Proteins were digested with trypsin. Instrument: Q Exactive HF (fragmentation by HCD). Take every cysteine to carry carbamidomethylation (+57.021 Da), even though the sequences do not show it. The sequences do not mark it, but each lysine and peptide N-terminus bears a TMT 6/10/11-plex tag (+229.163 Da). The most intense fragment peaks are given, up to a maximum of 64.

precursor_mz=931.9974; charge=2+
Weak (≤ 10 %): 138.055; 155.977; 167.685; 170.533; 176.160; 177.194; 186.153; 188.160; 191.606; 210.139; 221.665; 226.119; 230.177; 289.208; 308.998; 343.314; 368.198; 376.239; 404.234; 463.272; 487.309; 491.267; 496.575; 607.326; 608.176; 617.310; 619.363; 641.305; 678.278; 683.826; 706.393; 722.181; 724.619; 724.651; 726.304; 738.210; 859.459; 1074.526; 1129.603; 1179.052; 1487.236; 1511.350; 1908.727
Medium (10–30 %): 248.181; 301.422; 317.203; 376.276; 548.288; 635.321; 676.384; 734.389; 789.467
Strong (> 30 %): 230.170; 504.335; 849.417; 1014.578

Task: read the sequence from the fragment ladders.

Neutral mass 1861.980 Da (precursor m/z 931.9974, 2+).

From a start of water plus a proton (19.018), the y ions read from the C-terminal end:
y1 376.276: +357.258 = K(+229.16)
y2 504.335: +128.059 = Q
y3 619.363: +115.028 = D
y4 676.384: +57.021 = G
y5 789.467: +113.083 = L/I
y7 1014.578: +225.111 = a mass that would fit P + Q
y8 1129.603: +115.025 = D
Remaining mass between the last y ion and MH+: 733.38 = a gap, not read here

The b ladder begins at 1.007 (a proton) and is read from the N-terminus:
b1 317.203: +316.196 = S with the terminal +229.16
b2 404.234: +87.031 = S
b3 491.267: +87.033 = S
b4 548.288: +57.021 = G
b5 635.321: +87.033 = S
b6 734.389: +99.068 = V
b7 849.417: +115.028 = D
b9 1074.526: +225.109 = a mass that would fit P + Q

Partial sequence: SSSGSVD[225.109 Da]LGDQK. Any L could be I.

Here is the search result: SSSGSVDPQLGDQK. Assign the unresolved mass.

The gap of 225.109 is PQ, calculated 225.111.
The peptide's calculated mass is 1861.979 Da.

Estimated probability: 99%
Labelled peaks: 376.276 y(1)+ +K, 504.335 y(2)+ +Q, 619.363 y(3)+ +D, 676.384 y(4)+ +G, 789.467 y(5)+ +L, 1014.578 y(7)+ +PQ, 1129.603 y(8)+ +D, 317.203 b(1)+ +S, 404.234 b(2)+ +S, 491.267 b(3)+ +S, 548.288 b(4)+ +G, 635.321 b(5)+ +S, 734.389 b(6)+ +V, 849.417 b(7)+ +D, 1074.526 b(9)+ +PQ, 487.309 y(2)-NH3+, 617.310 b(5)-H2O+, 289.208 a(1)+, 376.239 a(2)+, 463.272 a(3)+, 607.326 a(5)+, 706.393 a(6)+, 226.119 internal-PQ, 230.170 intact tag